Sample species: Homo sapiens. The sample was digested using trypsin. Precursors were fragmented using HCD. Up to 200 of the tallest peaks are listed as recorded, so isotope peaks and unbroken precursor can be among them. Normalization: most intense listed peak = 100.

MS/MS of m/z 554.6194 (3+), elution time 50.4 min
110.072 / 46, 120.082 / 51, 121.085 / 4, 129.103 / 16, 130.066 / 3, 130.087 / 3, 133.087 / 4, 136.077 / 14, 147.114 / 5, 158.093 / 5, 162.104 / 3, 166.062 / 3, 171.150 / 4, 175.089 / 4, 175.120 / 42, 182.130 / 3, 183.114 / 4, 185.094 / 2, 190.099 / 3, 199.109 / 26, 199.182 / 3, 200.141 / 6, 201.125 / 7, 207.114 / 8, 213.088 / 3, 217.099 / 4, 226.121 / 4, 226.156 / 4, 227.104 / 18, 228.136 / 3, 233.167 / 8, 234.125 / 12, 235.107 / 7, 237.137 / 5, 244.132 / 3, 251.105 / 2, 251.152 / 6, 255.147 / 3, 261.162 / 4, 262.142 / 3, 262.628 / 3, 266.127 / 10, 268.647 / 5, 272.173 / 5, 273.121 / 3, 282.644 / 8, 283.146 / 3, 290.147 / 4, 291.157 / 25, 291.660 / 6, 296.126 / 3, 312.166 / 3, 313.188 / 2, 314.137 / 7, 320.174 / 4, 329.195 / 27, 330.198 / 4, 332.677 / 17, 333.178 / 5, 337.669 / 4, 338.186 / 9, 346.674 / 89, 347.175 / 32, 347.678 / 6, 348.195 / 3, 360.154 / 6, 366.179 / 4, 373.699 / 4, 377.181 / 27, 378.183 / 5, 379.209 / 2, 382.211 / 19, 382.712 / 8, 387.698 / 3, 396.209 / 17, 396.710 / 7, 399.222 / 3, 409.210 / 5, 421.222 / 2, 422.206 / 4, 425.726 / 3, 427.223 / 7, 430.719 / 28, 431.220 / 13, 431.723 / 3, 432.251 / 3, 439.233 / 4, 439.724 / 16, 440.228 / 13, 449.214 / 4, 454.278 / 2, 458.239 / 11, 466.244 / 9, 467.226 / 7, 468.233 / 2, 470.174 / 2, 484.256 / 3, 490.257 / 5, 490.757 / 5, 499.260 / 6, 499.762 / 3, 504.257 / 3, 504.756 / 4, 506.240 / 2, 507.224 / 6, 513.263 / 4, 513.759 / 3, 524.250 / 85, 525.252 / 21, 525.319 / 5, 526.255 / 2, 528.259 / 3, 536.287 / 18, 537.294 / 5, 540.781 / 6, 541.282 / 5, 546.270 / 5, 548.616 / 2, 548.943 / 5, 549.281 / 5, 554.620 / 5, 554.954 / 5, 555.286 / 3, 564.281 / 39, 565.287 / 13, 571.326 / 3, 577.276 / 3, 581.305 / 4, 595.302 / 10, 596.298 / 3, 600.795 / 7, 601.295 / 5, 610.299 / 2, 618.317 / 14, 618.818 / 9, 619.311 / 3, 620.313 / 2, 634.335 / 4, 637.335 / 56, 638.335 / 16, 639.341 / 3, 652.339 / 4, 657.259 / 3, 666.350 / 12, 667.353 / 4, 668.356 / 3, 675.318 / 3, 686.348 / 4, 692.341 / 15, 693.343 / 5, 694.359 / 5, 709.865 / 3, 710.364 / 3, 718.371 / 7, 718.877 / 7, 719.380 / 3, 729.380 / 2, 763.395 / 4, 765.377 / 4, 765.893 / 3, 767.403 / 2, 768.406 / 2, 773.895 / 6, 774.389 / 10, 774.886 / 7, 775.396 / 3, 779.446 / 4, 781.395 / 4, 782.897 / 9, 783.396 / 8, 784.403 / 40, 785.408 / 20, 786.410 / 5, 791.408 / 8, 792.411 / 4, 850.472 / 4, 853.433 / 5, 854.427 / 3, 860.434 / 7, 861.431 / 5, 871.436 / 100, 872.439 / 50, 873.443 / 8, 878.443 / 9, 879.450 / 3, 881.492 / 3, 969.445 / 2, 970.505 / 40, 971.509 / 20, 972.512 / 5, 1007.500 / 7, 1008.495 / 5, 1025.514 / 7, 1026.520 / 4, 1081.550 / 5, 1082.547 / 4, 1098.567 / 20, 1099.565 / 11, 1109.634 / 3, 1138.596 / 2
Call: PESLHQVSFLFSDR
Match probability: 99%
Mods: none | Molecular formula: C75H112N20O23 | Precursor error: +9.3 ppm | Protein match: Catalase (CAT, P04040) | Taxon: Homo sapiens | Residues the ladder does not order: none
Annotation:
  871.436 y7+
  346.674 b6++
  524.250 y4+
  637.335 y5+
  120.082 imm F
  872.439 y7+ isotope
  110.072 imm H
  175.120 y1+
  970.505 y8+
  784.403 y6+
  564.281 b5+
  347.175 b6++ isotope
  430.719 b8-H2O++
  377.181 y3+
  199.109 a2+
  525.252 y4+ isotope
  971.509 y8+ isotope
  1098.567 y9+
  785.408 y6+ isotope
  536.287 a5+
  227.104 b2+
  396.209 b7++
  439.724 b8++
  638.335 y5+ isotope
  692.341 b6+
  618.317 y10++
  440.228 b8++ isotope
  431.220 b8-H2O++ isotope
  565.287 b5+ isotope
  666.350 y11-NH3++
  1099.565 y9+ isotope
  266.127 int(HQ)
  774.389 b7-NH3+
  618.818 y10++ isotope
  782.897 y13++
  878.443 b8+
  466.244 int(SLHQ)
  338.186 int(SLH)
  783.396 y13++ isotope
  873.443 y7+ 2nd isotope
  282.644 b5++
  207.114 int(SF-CO)
  791.408 b7+
  233.167 int(FL-CO)
  467.226 int(ESLH)
  1025.514 b9+
  235.107 int(SF)
  314.137 b3+
  860.434 b8-H2O+
  718.371 y12++
  427.223 b4+
  718.877 y12++ isotope
  201.125 int(SL)
  1007.500 b9-H2O+
  396.710 b7++ isotope
  507.224 y4-NH3+
  773.895 y13-H2O++
  347.678 b6++ 2nd isotope
  540.781 y9-H2O++
  251.152 int(LH)
  200.141 int(QV-CO)
  360.154 y3-NH3+
  861.431 b8-H2O+ isotope
  158.093 y1-NH3+
  554.954 p+++ isotope
  378.183 y3+ isotope
  541.282 y9-H2O++ isotope
  1008.495 b9-H2O+ isotope
  546.270 b5-H2O+
  409.210 b4-H2O+
  537.294 a5+ isotope
  549.281 p-NH3+++ isotope
  693.343 b6+ isotope
  554.620 p+++
  853.433 y7-H2O+
  548.943 p-NH3+++
  972.512 y8+ 2nd isotope
  786.410 y6+ 2nd isotope
  261.162 int(FL)
  1026.520 b9+ isotope
  121.085 imm F isotope
  792.411 b7+ isotope
  290.147 y2+
  183.114 int(SL-H2O)
  634.335 b11-H2O++
  513.263 b9++
  320.174 int(SLH-H2O)
  337.669 b6-H2O++
  217.099 int(SF-H2O)
  504.756 b9-H2O++ isotope
  709.865 y12-NH3++
  879.450 b8+ isotope
  710.364 y12-NH3++ isotope
  273.121 y2-NH3+
  504.257 b9-H2O++
  348.195 int(SFL)
  283.146 b5++ isotope
  431.723 b8-H2O++ 2nd isotope
  555.286 p+++ 2nd isotope
  639.341 y5+ 2nd isotope
  675.318 b6-NH3+
  719.380 y12++ 2nd isotope
  513.759 b9++ isotope
  296.126 b3-H2O+
  262.628 y4++
  228.136 int(QV)
  775.396 b7-NH3+ isotope
  387.698 b7-NH3++
  506.240 y4-H2O+
  526.255 y4+ 2nd isotope
  468.233 int(ESLH) isotope
  379.209 int(LHQ)
  1138.596 b10+
  548.616 p-H2O+++